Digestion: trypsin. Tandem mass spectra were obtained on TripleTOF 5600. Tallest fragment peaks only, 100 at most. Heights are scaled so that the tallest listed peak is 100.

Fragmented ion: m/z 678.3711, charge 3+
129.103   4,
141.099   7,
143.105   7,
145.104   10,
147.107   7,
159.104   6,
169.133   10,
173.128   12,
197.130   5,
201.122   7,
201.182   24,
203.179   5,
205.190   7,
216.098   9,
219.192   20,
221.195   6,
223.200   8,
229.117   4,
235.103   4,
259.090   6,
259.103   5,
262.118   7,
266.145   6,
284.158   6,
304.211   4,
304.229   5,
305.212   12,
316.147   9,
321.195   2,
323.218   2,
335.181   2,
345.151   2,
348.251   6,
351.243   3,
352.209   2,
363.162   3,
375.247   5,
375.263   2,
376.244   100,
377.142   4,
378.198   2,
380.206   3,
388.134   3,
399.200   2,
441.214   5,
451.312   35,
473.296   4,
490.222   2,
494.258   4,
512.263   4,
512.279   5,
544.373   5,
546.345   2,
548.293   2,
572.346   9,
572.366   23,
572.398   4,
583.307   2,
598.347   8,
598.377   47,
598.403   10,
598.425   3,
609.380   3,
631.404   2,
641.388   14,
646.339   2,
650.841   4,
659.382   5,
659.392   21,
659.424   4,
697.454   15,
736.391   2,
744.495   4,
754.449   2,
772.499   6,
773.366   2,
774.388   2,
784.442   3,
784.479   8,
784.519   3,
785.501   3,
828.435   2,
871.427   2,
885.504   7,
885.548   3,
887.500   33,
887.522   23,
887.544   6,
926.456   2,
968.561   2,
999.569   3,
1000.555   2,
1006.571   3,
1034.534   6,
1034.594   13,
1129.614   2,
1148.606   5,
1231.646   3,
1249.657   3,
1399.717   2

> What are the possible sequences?
(itraq8)-APVSLDFNTSVFK(itraq8) (confidence 99%)

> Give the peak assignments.
451.312 y1
598.377 y2
697.454 y3
784.479 y4
885.548 y5
999.569 y6
376.244 b1
473.296 b2
572.366 b3
659.392 b4
772.499 b5
887.522 b6
1034.594 b7
1148.606 b8
1249.657 b9
1129.614 y7-NH3
641.388 b4-H2O
1231.646 b9-H2O
348.251 a1
544.373 a3
631.404 a4
1006.571 a7
173.128 internal-SL-CO
201.122 internal-SL
229.117 internal-LD
262.118 internal-FN
266.145 internal-PVS-H2O
284.158 internal-PVS
316.147 internal-SLD
345.151 internal-FNT-H2O
363.162 internal-FNT
377.142 internal-DFN
490.222 internal-LDFN
512.263 internal-PVSLD
305.212 intact tag

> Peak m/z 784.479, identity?
Identity of m/z 784.479: y4 - the last 4 residues (SVFK), charge 1+.

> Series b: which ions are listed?
b1, b2, b3, b4, b5, b6, b7, b8 and b9.

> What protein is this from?
Ketol-acid reductoisomerase, chloroplastic (Ahy_A08g039902, A0A445BXM8), residues 79 to 91.